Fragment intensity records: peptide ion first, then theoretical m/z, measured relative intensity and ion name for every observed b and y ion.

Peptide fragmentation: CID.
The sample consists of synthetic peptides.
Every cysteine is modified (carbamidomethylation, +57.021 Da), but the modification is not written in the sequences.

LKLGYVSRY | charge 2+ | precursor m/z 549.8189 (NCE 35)
182.081	6 "y1"
242.186	23 "b2"
288.181	1 "b5++"
338.182	4 "y2"
344.177	1 "y5++"
355.270	15 "b3"
381.231	1 "b7++"
412.292	3 "b4"
425.214	10 "y3"
429.229	1 "y7++"
459.282	20 "b8++"
493.277	24 "y8++"
524.283	15 "y4"
575.355	5 "b5"
674.424	5 "b6"
687.346	10 "y5"
744.367	51 "y6"
761.456	1 "b7"
857.452	100 "y7"
917.557	8 "b8"
985.547	1 "y8"

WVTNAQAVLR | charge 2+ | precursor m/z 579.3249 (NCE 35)
175.119	3 "y1"
286.155	24 "b2"
288.203	12 "y2"
293.687	1 "y5++"
329.206	1 "y6++"
386.227	1 "y7++"
387.203	14 "b3"
387.271	14 "y3"
436.751	5 "y8++"
458.309	13 "y4"
486.285	1 "y9++"
501.246	3 "b4"
572.283	5 "b5"
586.367	15 "y5"
657.404	9 "y6"
700.341	4 "b6"
771.378	18 "b7"
771.447	18 "y7"
870.447	4 "b8"
872.495	100 "y8"
971.563	3 "y9"
983.531	3 "b9"

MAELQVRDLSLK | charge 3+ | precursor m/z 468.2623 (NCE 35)
147.113	1 "y1"
203.085	6 "b2"
260.197	1 "y2"
288.174	1 "y5++"
332.127	2 "b3"
347.229	1 "y3"
366.224	1 "y6++"
414.723	1 "b7++"
415.758	2 "y7++"
445.212	1 "b4"
460.313	3 "y4"
472.237	1 "b8++"
479.788	3 "y8++"
528.779	1 "b9++"
536.330	9 "y9++"
572.295	1 "b10++"
573.270	1 "b5"
575.340	1 "y5"
600.851	48 "y10++"
628.837	1 "b11++"
636.370	100 "y11++"
672.339	1 "b6"
731.441	1 "y6"
828.440	1 "b7"
830.509	1 "y7"
943.467	1 "b8"
958.568	1 "y8"
1056.551	1 "b9"
1071.652	1 "y9"
1143.583	1 "b10"

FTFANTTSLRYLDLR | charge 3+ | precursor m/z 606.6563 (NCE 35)
175.119	1 "y1"
249.123	25 "b2"
258.661	1 "y4++"
288.203	63 "y2"
340.192	1 "y5++"
396.192	3 "b3"
403.230	1 "y3"
418.243	2 "y6++"
467.229	6 "b4"
474.785	2 "y7++"
516.314	1 "y4"
568.825	5 "y9++"
581.272	2 "b5"
619.349	8 "y10++"
651.828	1 "b11++"
676.370	23 "y11++"
679.377	3 "y5"
682.320	1 "b6"
708.370	1 "b12++"
711.889	34 "y12++"
765.883	21 "b13++"
785.423	100 "y13++"
835.478	1 "y6"
835.947	20 "y14++"
870.399	1 "b8"
948.562	1 "y7"
983.483	1 "b9"
1035.595	1 "y8"
1136.642	2 "y9"
1139.584	2 "b10"
1302.648	1 "b11"
1530.759	1 "b13"

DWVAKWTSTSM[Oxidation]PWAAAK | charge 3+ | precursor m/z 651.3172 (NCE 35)
218.150	2 "y2"
289.187	2 "y3"
302.114	19 "b2"
322.182	8 "y6++"
360.224	2 "y4"
395.699	4 "y7++"
401.182	12 "b3"
439.215	7 "y8++"
444.224	4 "b7++"
472.219	6 "b4"
489.739	10 "y9++"
533.255	12 "y10++"
538.264	7 "b9++"
546.303	4 "y5"
581.780	9 "b10++"
600.314	9 "b5"
643.356	65 "y6"
655.298	1 "b11++"
676.819	4 "y12++"
703.824	4 "b12++"
740.866	8 "y13++"
776.385	53 "y14++"
786.393	10 "b6"
790.392	17 "y7"
825.919	100 "y15++"
832.382	8 "b14++"
867.901	6 "b15++"
877.424	15 "y8"
887.441	12 "b7"
903.419	18 "b16++"
974.473	7 "b8"
978.471	3 "y9"
1065.503	1 "y10"
1075.521	4 "b9"
1162.553	3 "b10"
1166.551	1 "y11"
1309.588	2 "b11"
1352.630	1 "y12"
1480.725	1 "y13"

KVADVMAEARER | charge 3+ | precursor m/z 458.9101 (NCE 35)
150.108	1 "b3++"
175.119	4 "y1"
228.171	1 "b2"
230.635	1 "y3++"
266.154	21 "y4++"
299.208	1 "b3"
304.162	1 "y2"
322.675	1 "b6++"
330.675	1 "y5++"
358.194	1 "b7++"
366.193	2 "y6++"
414.235	3 "b4"
431.714	5 "y7++"
460.263	1 "y3"
481.248	37 "y8++"
513.303	1 "b5"
531.300	2 "y4"
536.284	1 "b10++"
538.761	8 "y9++"
574.280	100 "y10++"
600.806	3 "b11++"
623.814	82 "y11++"
644.344	1 "b6"
660.342	1 "y5"
715.381	1 "b7"
731.379	1 "y6"
844.423	3 "b8"
862.420	1 "y7"
961.488	1 "y8"
1076.515	1 "y9"

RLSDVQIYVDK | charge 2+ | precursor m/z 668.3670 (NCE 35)
262.140	35 "y2"
270.192	1 "b2"
286.164	1 "b5++"
319.181	1 "y5++"
350.193	3 "b6++"
357.224	2 "b3"
361.208	24 "y3"
383.211	1 "y6++"
406.735	9 "b7++"
432.745	1 "y7++"
472.251	81 "b4"
488.267	5 "b8++"
490.258	1 "y8++"
524.271	50 "y4"
533.774	1 "y9++"
537.801	1 "b9++"
571.320	13 "b5"
590.316	1 "y10++"
595.314	1 "b10++"
637.356	16 "y5"
699.378	53 "b6"
765.414	4 "y6"
812.462	100 "b7"
864.483	60 "y7"
975.526	69 "b8"
979.509	1 "y8"
1066.542	3 "y9"
1074.594	70 "b9"
1179.626	4 "y10"
1189.621	56 "b10"

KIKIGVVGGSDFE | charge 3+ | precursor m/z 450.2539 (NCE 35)
148.060	25 "y1"
242.186	1 "b2"
295.129	7 "y2"
320.231	1 "b6++"
369.765	3 "b7++"
370.281	3 "b3"
398.276	1 "b8++"
410.156	1 "y3"
426.787	3 "b9++"
470.303	3 "b10++"
483.365	1 "b4"
497.188	1 "y4"
527.816	45 "b11++"
540.387	1 "b5"
554.209	1 "y5"
554.288	1 "y11++"
601.351	100 "b12++"
611.231	1 "y6"
639.455	1 "b6"
710.299	1 "y7"
738.524	1 "b7"
795.545	1 "b8"
809.368	1 "y8"
852.567	1 "b9"
939.599	1 "b10"
979.473	1 "y10"
1054.625	1 "b11"

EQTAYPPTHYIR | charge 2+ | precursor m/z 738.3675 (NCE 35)
258.108	1 "b2"
288.203	1 "y2"
359.156	1 "b3"
393.716	1 "y6++"
430.193	2 "b4"
442.243	9 "y7++"
451.266	2 "y3"
523.775	2 "y8++"
559.293	1 "y9++"
588.325	2 "y4"
593.257	11 "b5"
609.817	6 "y10++"
651.312	1 "b11++"
673.846	6 "y11++"
689.373	1 "y5"
690.309	1 "b6"
786.426	5 "y6"
787.362	2 "b7"
883.478	100 "y7"
888.410	1 "b8"
1025.469	2 "b9"
1046.542	17 "y8"
1117.579	4 "y9"
1188.532	1 "b10"
1218.627	6 "y10"
1301.616	3 "b11"

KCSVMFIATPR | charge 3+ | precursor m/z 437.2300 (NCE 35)
145.070	1 "b2++"
175.119	5 "y1"
187.113	4 "y3++"
222.632	5 "y4++"
238.120	1 "b4++"
272.172	11 "y2"
279.174	19 "y5++"
289.133	3 "b2"
303.641	5 "b5++"
352.708	33 "y6++"
373.219	65 "y3"
376.165	4 "b3"
377.175	29 "b6++"
418.228	16 "y7++"
433.717	2 "b7++"
444.257	100 "y4"
467.763	2 "y8++"
469.235	77 "b8++"
475.233	10 "b4"
511.279	3 "y9++"
519.759	10 "b9++"
557.341	21 "y5"
568.286	3 "b10++"
591.294	2 "y10++"
606.274	37 "b5"
704.409	5 "y6"
753.342	54 "b6"
866.426	5 "b7"
937.463	1 "b8"

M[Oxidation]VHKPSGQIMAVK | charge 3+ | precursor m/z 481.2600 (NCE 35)
147.113	4 "y1"
159.113	1 "y3++"
246.181	4 "y2"
247.111	7 "b2"
256.636	1 "b4++"
281.175	2 "y5++"
305.163	1 "b5++"
317.218	6 "y3"
345.204	3 "y6++"
348.679	3 "b6++"
377.189	2 "b7++"
384.170	8 "b3"
417.231	2 "y8++"
441.219	7 "b8++"
448.259	25 "y4"
465.758	23 "y9++"
497.761	7 "b9++"
512.265	16 "b4"
529.805	21 "y10++"
561.343	18 "y5"
563.281	12 "b10++"
598.334	100 "y11++"
598.799	100 "b11++"
609.318	2 "b5"
647.869	7 "y12++"
648.334	31 "b12++"
689.401	3 "y6"
696.350	3 "b6"
746.423	4 "y7"
753.371	3 "b7"
833.455	2 "y8"
881.430	1 "b8"
930.508	17 "y9"
994.514	1 "b9"
1058.603	1 "y10"
1196.591	1 "b11"